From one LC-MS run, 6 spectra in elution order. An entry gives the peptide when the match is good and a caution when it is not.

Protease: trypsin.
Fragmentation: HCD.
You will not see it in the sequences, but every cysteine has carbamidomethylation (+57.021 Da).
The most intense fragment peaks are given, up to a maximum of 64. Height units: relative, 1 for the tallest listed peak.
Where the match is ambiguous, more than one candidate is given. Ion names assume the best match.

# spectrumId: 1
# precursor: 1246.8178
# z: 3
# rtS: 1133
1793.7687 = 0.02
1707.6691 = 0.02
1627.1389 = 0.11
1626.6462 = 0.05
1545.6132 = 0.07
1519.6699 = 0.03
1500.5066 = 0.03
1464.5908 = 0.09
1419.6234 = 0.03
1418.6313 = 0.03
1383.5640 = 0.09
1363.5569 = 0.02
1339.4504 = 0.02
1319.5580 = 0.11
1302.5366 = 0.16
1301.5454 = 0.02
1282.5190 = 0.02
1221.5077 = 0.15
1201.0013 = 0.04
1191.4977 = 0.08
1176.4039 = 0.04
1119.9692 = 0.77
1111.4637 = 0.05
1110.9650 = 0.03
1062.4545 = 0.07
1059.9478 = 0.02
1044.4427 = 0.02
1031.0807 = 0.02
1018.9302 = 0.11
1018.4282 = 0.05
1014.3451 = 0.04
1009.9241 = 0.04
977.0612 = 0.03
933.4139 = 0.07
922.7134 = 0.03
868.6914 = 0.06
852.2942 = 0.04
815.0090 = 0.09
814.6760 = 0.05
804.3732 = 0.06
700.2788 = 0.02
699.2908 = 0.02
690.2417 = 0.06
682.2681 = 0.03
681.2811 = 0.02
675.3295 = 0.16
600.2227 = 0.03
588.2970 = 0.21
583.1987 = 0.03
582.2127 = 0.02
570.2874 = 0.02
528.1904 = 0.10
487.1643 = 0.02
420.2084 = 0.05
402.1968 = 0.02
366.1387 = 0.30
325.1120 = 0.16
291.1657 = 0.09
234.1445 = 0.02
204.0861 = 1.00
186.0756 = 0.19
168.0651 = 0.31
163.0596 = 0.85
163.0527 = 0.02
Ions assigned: y2+ +SK = 234.14; y3+ +G = 291.17; y4+ +E = 420.21; y6+ +PA = 588.30; y7+ +S = 675.33; y8+ +E = 804.37; y9+ +E = 933.41; y10+ +E = 1062.45; y11+ +E = 1191.50; y12+ +Q = 1319.56; y13+ +V = 1418.63; y14+ +T = 1519.67; b14+ = 1545.61; y4-H2O+ = 402.20; y6-H2O+ = 570.29; y10-H2O+ = 1044.44; y12-H2O+ = 1301.55; y12-NH3+ = 1302.54; b6-H2O+ = 600.22; b7-H2O+ = 699.29; b7-NH3+ = 700.28; oxonium HexNAc-2H2O = 168.07; oxonium HexNAc-H2O = 186.08; oxonium HexNAc = 204.09; oxonium HexHexNAc = 366.14; oxonium Hex2HexNAc = 528.19; Y2+++ = 814.68; Y3+++ = 868.69; Y4+++ = 922.71; Y0++ = 1018.43; Y1++ = 1119.97; Y2++ = 1221.51; Y4++ = 1383.56; Y5++ = 1464.59; Y2+++ 13C = 815.01; Y0++ 13C = 1018.93; y13+ 13C = 1419.62
Best match: EN(+1702.58)GTDTVQEEEESPAEGSK [90%]
PTMs: an N-glycan of composition HexNAc2Hex8 on N2
Molecular formula: C144H232N24O90
Precursor error: +0.0 ppm
Intensity explained: 72%
Stretches of unproven order: E1-D5, S18-K19

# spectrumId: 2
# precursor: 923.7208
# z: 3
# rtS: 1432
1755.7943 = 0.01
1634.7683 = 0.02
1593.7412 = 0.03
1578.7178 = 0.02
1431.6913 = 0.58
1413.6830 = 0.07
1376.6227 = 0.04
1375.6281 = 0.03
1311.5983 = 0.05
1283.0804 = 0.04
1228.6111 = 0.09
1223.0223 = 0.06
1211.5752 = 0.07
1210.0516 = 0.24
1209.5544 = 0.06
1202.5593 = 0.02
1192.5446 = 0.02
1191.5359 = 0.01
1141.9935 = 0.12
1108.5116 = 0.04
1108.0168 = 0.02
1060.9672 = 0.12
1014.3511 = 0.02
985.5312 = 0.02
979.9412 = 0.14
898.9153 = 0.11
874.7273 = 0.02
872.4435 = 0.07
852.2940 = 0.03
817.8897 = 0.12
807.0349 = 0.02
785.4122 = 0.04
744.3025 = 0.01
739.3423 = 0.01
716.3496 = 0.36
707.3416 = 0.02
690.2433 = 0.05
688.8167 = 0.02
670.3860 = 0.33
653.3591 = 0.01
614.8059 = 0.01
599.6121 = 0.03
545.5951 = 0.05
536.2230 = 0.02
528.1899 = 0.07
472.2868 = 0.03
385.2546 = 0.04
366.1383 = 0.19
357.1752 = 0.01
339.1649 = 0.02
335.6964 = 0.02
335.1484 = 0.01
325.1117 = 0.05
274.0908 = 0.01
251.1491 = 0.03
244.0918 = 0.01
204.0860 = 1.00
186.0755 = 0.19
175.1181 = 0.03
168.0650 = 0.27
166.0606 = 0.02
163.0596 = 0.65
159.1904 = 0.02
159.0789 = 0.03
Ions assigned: y1+ +R = 175.12; y3+ +PL = 385.25; y4+ +S = 472.29; y6+ +PT = 670.39; y6++ = 335.70; y7+ +D = 785.41; y8+ +S = 872.44; y9+ +I = 985.53; b2+ +EN = 244.09; b3+ +I = 357.18; y6-NH3+ = 653.36; b3-H2O+ = 339.16; oxonium HexNAc-2H2O = 168.07; oxonium HexNAc-H2O = 186.08; oxonium HexNAc = 204.09; oxonium HexHexNAc = 366.14; oxonium Hex2HexNAc = 528.19; Y2+++ = 545.60; Y3+++ = 599.61; Y0++ = 614.81; Y1++ = 716.35; Y2++ = 817.89; Y3++ = 898.92; Y4++ = 979.94; Y5++ = 1060.97; Y0+ = 1228.61; Y1+ = 1431.69; Y2+ = 1634.77
Best match: EN(+1540.53)ISDPTSPLR [90%]
PTMs: an N-glycan of composition HexNAc2Hex7 on N2
Molecular formula: C109H181N17O65
Precursor error: +0.9 ppm
Intensity explained: 67%
Stretches of unproven order: E1-N2, P6-T7, P9-L10

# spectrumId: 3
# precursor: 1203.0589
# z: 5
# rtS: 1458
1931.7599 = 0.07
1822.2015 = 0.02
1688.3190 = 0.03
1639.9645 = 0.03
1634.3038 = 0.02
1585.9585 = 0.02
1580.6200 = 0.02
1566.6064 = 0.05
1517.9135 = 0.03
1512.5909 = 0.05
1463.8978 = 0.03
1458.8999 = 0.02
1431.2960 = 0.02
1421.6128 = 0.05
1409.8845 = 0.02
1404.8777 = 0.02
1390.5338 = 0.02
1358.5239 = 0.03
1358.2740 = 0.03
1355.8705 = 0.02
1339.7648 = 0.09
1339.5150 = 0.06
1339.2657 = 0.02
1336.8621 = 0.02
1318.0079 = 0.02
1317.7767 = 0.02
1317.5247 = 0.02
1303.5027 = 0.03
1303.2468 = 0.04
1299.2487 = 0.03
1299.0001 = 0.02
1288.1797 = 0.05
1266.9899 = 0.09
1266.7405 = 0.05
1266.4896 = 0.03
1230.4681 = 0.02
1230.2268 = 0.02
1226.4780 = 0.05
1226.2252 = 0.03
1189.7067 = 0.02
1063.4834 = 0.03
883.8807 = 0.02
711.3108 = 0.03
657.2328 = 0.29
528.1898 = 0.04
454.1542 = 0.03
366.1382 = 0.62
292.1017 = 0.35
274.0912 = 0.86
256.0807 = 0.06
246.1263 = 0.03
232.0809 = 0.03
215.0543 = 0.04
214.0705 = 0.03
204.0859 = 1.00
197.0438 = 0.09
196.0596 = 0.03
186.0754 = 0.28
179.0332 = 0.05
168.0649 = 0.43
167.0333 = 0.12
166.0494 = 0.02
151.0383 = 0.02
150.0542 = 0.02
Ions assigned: no ion series assigned
Best match: no confident match

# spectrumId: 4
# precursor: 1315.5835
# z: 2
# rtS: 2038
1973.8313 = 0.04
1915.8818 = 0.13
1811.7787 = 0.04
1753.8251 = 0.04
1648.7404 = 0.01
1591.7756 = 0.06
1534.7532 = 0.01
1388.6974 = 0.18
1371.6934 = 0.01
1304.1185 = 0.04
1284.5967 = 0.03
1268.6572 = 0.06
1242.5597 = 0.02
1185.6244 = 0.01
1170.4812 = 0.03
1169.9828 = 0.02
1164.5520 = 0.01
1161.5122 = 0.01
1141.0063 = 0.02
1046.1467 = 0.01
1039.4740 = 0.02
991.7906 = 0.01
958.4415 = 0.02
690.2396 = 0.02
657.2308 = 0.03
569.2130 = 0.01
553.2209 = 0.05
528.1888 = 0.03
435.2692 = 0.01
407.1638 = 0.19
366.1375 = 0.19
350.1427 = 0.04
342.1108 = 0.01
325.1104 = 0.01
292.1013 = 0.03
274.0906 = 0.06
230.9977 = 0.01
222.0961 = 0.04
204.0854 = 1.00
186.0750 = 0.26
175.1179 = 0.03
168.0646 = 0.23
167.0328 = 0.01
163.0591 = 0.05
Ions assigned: y1+ +R = 175.12; y3+ +LF = 435.27; oxonium HexNAc-2H2O = 168.06; oxonium HexNAc-H2O = 186.08; oxonium HexNAc = 204.09; oxonium HexHexNAc = 366.14; oxonium Hex2HexNAc = 528.19; Y4++ = 958.44; Y5++ = 1039.47; Y0+ = 1185.62; Y1+ = 1388.70; Y1+Fuc+ = 1534.75; Y2+ = 1591.78; Y3+ = 1753.83; Y4+ = 1915.88
Best match: SYNVTSVLFR plus an N-glycan near 1445 Da; its composition is open [90%]

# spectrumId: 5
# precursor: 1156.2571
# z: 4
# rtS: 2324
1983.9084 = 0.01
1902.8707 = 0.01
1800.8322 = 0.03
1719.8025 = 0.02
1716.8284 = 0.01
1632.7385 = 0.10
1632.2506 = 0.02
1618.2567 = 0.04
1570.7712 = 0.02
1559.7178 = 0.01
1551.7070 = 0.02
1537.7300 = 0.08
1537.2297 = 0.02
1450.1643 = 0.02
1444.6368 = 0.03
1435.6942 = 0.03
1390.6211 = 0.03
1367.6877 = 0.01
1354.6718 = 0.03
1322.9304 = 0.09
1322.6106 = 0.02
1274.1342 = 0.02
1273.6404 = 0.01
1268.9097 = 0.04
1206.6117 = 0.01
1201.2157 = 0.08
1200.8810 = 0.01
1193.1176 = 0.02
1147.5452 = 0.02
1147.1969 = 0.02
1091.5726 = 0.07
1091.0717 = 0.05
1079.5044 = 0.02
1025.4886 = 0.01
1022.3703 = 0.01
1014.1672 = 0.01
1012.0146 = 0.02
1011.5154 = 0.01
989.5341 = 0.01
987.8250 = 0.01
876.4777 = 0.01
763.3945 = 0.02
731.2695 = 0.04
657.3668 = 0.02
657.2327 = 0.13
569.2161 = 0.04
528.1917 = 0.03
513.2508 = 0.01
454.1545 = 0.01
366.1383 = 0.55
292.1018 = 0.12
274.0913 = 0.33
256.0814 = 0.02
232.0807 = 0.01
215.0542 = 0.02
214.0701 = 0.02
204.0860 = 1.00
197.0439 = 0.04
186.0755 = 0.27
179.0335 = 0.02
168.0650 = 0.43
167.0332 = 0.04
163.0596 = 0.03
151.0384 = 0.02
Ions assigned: no ion series assigned
Best match: unassigned

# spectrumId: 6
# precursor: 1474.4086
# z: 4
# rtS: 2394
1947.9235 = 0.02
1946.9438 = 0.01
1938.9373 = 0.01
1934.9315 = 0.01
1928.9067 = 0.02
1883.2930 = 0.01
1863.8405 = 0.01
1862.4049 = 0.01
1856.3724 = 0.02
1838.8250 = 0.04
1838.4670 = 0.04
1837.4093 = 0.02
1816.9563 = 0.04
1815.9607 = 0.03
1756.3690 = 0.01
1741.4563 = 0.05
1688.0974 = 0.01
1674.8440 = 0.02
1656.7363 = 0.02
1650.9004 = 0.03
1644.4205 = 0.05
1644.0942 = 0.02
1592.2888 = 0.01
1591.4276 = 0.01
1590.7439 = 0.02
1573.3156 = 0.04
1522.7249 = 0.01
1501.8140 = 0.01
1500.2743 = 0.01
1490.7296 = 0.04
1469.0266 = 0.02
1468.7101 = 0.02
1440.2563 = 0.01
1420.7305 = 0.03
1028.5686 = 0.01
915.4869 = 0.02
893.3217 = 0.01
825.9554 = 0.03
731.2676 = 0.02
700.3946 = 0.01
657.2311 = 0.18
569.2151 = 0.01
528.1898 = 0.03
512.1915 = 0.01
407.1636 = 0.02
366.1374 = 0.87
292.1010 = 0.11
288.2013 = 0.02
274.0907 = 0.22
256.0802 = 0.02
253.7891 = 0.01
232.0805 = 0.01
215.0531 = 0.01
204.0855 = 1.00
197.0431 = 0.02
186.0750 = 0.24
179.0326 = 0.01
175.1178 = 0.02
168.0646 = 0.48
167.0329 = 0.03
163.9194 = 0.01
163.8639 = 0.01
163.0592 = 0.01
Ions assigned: y1+ +R = 175.12; y2+ +L = 288.20; y6+ = 700.39; y8+ +TN = 915.49; y9+ +L = 1028.57; y15+ = 1650.90; y15++ = 825.96; oxonium HexNAc-2H2O = 168.06; oxonium HexNAc-H2O = 186.08; oxonium HexNAc = 204.09; oxonium NeuAc-H2O = 274.09; oxonium NeuAc = 292.10; oxonium HexHexNAc = 366.14; oxonium HexHexNAcFuc = 512.19; oxonium Hex2HexNAc = 528.19; oxonium HexHexNAcNeuAc = 657.23; Y1++ = 1500.27; Y1+Fuc++ = 1573.32; Y2+Fuc++ = 1674.84
Best match: RSNYTPITNVPPEVTVLTNSPVELR carrying about 3098 Da of N-glycan of unsettled composition [90%]